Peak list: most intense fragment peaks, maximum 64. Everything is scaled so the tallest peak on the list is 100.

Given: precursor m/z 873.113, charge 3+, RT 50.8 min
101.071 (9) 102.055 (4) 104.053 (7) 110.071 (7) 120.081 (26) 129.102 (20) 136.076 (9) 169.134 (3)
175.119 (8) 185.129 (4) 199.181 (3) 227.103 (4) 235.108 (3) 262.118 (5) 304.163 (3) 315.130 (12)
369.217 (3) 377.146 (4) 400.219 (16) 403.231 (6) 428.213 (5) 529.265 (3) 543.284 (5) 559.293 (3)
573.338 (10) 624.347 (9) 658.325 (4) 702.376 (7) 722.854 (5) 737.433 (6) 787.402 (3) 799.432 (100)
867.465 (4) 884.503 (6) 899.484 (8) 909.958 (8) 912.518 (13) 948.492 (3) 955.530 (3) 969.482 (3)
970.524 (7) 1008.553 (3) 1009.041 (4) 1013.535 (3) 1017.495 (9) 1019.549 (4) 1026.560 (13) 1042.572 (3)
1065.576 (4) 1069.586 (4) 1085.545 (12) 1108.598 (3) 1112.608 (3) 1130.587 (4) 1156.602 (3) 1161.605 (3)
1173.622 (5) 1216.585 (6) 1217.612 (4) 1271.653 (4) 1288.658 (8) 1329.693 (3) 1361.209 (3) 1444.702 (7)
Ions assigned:
m/z 175.119: y(1)
m/z 304.163: y(2)
m/z 403.231: y(3)
m/z 573.338: y(5)
m/z 702.376: y(6)
m/z 799.432: y(7)
m/z 400.219: y(7)++
m/z 912.518: y(8)
m/z 1026.560: y(9)
m/z 1173.622: y(10)
m/z 1288.658: y(11)
m/z 315.130: b(3)
m/z 428.213: b(4)
m/z 529.265: b(5)
m/z 899.484: b(8)
m/z 970.524: b(9)
m/z 1085.545: b(10)
m/z 543.284: b(10)++
m/z 1216.585: b(11)
m/z 1329.693: b(12)
m/z 1444.702: b(13)
m/z 722.854: b(13)++
m/z 909.958: b(16)++
m/z 1008.553: y(9)-H2O
m/z 1156.602: y(10)-NH3
m/z 185.129: internal LA
m/z 227.103: internal PE
m/z 262.118: internal FN
m/z 377.146: internal DFN
m/z 101.071: immonium Q
m/z 102.055: immonium E
m/z 104.053: immonium M
m/z 120.081: immonium F
Possible sequences:
* ADQITEKLADMLDFNLPEAVVER [99%]
Molecular formula: C114H185N29O39S
Monoisotopic mass: 2616.3105 Da
Matched intensity: 70%
Bonds covered: 17 of 22

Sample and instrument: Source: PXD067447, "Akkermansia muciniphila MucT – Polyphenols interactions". Origin (species): Akkermansia muciniphila ATCC BAA-835. Sample conditions: strain: MucT (ATCC BAA-835); material: cells; medium: basal medium; treatment: vehicle control; time: 12 h. The peptides come from proteins digested with trypsin. Run on Orbitrap Exploris 480, fragmented with HCD.